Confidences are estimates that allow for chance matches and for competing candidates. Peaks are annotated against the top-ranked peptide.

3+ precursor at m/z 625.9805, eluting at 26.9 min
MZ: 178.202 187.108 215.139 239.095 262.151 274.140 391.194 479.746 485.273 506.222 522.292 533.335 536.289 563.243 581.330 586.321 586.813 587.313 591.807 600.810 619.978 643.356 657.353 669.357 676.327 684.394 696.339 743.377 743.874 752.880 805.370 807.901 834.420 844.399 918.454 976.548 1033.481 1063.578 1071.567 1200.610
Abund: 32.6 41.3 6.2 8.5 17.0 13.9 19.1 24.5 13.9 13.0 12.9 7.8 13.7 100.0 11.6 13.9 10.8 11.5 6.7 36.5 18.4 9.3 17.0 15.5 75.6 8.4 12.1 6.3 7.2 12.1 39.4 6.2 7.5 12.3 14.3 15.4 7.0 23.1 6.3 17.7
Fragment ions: 563.24 -> y5; 676.33 -> y6; 805.37 -> y7; 600.81 -> b11++; 479.75 -> b9++; 391.19 -> y3; 619.98 -> p-H2O+++; 1200.61 -> b11; 657.35 -> b12++; 262.15 -> y2; 918.45 -> y8; 485.27 -> b5; 586.32 -> b6; 536.29 -> b10++; 506.22 -> y4; 752.88 -> y13++; 696.34 -> y12++; 743.87 -> y13-H2O++; 1033.48 -> y9; 591.81 -> b11-H2O++; 743.38 -> b14++; 1071.57 -> b10; 807.90 -> b15++; 215.14 -> internal LT
Best match: AGDKLTKEDLEIGDESR (99%)
Mods: none | Formula: C77H130N22O32 | Precursor mass error: -1.3 ppm | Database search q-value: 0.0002 | Protein match: ABC transporter domain-containing protein (LOC112293872, A0A2K1J8K2) | Protein positions: 2-18 | Species: Physcomitrium patens | Observed mass: 1874.920 Da

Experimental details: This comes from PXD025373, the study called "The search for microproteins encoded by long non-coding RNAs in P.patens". organism=Physcomitrium patens. The sample: material: gametophore; extract: endogenous peptides. Measurement was carried out with no protease digestion. Instrument: Q Exactive HF, HCD.